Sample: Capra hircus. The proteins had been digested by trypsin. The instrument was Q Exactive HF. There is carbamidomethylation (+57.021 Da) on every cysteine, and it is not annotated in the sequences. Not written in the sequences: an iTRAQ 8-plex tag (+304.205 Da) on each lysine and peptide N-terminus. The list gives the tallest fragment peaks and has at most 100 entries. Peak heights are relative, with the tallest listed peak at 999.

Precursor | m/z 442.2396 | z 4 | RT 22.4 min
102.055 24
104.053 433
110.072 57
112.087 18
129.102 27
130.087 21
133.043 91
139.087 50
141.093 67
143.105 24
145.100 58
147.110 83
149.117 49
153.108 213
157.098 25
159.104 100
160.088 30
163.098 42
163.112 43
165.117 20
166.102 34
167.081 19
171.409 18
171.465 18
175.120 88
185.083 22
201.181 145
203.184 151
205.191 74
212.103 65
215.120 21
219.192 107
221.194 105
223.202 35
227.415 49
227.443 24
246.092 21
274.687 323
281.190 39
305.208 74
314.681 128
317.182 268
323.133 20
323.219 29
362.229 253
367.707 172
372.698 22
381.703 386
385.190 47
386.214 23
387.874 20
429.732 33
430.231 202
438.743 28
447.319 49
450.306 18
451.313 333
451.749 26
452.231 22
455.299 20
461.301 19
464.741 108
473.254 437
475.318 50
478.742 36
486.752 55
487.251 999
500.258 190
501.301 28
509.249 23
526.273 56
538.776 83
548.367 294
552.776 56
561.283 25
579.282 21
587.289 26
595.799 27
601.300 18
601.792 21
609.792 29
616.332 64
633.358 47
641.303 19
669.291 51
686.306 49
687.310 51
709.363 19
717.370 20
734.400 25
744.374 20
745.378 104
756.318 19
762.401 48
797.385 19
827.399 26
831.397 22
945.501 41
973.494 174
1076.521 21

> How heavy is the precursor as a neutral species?
1764.929 Da = 4 × (m/z − 1.00728).

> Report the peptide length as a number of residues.
The peptide is 10 residues long.

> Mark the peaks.
Imm-E at 102.055, Imm-M at 104.053, Imm-R-NH3 at 112.087, internal PN at 212.103, y(2)²⁺ at 274.687, cleaved tag at 305.208, b(3)²⁺ at 317.182, b(1) at 362.229, b(4)-H2O²⁺ at 372.698, b(4)²⁺ at 381.703, b(5)²⁺ at 430.231, y(1) at 451.313, b(6)-NH3²⁺ at 478.742, b(6)²⁺ at 487.251, b(2)-NH3 at 501.301, y(2) at 548.367, b(7)²⁺ at 552.776, b(8)²⁺ at 609.792, b(3)-NH3 at 616.332, b(3) at 633.358, b(4)-NH3 at 745.378, b(4) at 762.401, a(6) at 945.501, b(6) at 973.494

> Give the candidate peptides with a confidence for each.
#1 GRDEPNMNPK [secure]

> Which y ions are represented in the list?
y1 and y2.

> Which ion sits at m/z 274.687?
The signal at m/z 274.687 is annotated y(2)²⁺: the last 2 residues (PK), charge 2+.